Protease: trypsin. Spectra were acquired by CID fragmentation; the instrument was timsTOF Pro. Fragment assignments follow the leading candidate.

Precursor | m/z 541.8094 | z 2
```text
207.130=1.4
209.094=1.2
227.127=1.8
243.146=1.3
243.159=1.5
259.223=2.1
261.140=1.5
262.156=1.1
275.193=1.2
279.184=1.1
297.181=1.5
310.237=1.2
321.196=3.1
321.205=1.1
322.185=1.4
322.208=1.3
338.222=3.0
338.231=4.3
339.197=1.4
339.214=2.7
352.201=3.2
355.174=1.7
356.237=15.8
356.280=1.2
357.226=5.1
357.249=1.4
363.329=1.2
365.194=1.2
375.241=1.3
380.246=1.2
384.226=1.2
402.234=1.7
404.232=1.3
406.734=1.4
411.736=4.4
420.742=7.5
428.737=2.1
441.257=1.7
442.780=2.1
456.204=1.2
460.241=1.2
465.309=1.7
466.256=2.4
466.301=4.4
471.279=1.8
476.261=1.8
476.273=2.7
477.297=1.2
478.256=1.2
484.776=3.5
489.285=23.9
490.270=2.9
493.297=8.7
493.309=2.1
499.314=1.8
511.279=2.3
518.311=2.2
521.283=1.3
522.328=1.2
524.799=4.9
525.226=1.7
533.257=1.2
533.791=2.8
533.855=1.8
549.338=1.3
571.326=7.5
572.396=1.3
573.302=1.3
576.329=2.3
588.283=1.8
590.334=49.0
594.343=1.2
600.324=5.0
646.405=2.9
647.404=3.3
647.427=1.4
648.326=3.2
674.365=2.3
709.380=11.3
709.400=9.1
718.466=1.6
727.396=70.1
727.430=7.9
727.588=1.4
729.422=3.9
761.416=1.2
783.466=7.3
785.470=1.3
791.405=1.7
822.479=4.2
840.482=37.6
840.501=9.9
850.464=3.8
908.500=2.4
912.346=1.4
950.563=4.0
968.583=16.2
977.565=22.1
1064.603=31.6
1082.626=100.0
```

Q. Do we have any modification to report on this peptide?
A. No, none to report.

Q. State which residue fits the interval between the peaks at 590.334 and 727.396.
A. The spacing of 137.062 matches histidine (H), whose residue mass is 137.059.

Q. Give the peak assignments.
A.
243.146 b2
262.156 y2
338.222 b3-H2O
339.214 b3-NH3
352.201 internal LHT
356.237 b3
357.226 y3-H2O
375.241 y3
402.234 b8-H2O++
411.736 y8-H2O++
420.742 y8++
471.279 y5-H2O
476.261 b4-NH3
476.273 y9-NH3++
489.285 y5
493.297 b4
573.302 y6-NH3
576.329 b5-H2O
590.334 y6
594.343 b5
709.380 y7-H2O
727.396 y7
822.479 y8-H2O
840.482 y8
908.500 b9
950.563 y9-H2O
968.583 y9
1082.626 p

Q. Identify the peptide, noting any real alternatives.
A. NKLHTGGLSR, near certain

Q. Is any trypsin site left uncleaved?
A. Count: 1. Location: after K2.

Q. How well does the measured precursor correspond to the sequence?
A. The m/z calculates to 541.8069, so the error is +4.6 ppm.